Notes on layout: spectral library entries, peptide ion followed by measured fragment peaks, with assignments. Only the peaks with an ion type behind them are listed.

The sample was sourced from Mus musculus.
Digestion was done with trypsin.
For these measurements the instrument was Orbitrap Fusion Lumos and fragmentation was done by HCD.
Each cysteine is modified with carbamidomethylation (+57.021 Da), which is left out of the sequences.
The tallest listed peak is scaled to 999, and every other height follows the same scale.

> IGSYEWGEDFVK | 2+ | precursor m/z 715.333
120.081:386 = imm. F
129.102:194 = y1-H2O
136.075:355 = imm. Y
143.117:205 = a2
147.112:359 = y1
171.113:517 = b2
223.107:229 = internal SY-CO
251.100:191 = internal SY
258.144:280 = b3
293.112:153 = internal YE
437.165:151 = internal GSYE
508.277:262 = y4
694.340:784 = y6
880.417:999 = y7
991.450:255 = y8-H2O
1172.524:326 = y9
1259.563:265 = y10
1316.570:657 = y11
How sure: almost certain, 98%